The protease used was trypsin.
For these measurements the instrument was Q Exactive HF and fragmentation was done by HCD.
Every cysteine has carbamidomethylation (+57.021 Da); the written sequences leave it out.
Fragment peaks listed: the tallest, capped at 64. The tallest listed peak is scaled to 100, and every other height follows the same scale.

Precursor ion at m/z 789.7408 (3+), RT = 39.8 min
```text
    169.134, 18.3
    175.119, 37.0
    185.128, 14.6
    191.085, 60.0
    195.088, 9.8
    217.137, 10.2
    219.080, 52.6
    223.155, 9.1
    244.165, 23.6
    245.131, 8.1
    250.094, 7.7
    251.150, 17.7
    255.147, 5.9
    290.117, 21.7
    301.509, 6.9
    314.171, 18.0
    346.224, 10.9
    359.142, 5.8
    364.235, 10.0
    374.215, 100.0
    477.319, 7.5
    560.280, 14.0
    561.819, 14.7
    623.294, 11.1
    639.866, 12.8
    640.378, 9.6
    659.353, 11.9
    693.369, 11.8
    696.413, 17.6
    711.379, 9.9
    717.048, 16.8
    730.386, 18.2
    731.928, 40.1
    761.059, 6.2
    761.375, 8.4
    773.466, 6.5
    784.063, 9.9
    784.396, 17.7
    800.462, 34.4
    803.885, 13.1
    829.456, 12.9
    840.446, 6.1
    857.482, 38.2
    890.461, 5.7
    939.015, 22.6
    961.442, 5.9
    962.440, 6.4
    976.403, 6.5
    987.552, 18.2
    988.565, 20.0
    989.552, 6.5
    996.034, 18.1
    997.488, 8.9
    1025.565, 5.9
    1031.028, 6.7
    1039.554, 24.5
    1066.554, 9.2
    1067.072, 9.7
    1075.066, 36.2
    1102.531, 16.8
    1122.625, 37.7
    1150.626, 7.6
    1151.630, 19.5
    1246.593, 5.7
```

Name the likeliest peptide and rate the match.
SMASNYNHALRPPVVAVADGAAR (0.99)

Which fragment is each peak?
m/z 175.119: y_1
m/z 374.215: y_4
m/z 560.280: y_6
m/z 659.353: y_7
m/z 730.386: y_8
m/z 829.456: y_9
m/z 1025.565: y_11
m/z 1122.625: y_12
m/z 561.819: y_12^2
m/z 639.866: y_13^2
m/z 696.413: y_14^2
m/z 731.928: y_15^2
m/z 800.462: y_16^2
m/z 857.482: y_17^2
m/z 939.015: y_18^2
m/z 996.034: y_19^2
m/z 1039.554: y_20^2
m/z 693.369: y_20^3
m/z 1075.066: y_21^2
m/z 717.048: y_21^3
m/z 219.080: b_2
m/z 290.117: b_3
m/z 976.403: b_9
m/z 623.294: b_11^2
m/z 1031.028: y_20-NH3^2
m/z 1066.554: y_21-NH3^2
m/z 359.142: b_4-H2O
m/z 761.375: b_14-NH3^2
m/z 191.085: a_2
m/z 784.063: p-NH3^3
m/z 185.128: int AL
m/z 784.396: p-NH3^3 isotope